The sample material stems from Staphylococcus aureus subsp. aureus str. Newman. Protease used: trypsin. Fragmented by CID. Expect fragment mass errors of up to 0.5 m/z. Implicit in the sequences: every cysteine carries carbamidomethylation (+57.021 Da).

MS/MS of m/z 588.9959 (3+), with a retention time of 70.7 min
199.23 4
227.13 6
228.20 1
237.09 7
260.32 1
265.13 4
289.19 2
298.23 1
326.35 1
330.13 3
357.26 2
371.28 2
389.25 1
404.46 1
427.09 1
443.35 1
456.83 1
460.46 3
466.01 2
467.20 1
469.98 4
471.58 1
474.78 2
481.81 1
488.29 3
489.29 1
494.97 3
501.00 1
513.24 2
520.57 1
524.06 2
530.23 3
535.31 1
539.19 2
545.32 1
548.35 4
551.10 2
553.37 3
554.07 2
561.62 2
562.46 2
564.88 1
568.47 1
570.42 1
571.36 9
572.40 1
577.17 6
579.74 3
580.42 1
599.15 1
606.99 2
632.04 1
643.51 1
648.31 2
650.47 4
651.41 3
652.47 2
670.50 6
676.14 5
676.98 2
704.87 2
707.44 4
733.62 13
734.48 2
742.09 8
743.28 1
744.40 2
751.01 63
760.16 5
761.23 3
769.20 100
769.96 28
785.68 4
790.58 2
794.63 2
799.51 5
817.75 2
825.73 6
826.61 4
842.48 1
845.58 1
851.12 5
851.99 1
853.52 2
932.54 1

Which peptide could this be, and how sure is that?
TYSNSATKIEVTIPLK [confident, 99%]

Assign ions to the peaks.
237.09  a2
265.13  b2
357.26  y3
548.35  b10^2+
571.36  y5
572.40  y5 isotope
606.99  y11^2+
648.31  b12^2+
650.47  y12^2+
670.50  y6
704.87  b13^2+
742.09  y14-18^2+
751.01  y14^2+
799.51  y7

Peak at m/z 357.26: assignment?
The signal at m/z 357.26 is annotated y3: the last 3 residues (PLK), charge 1+.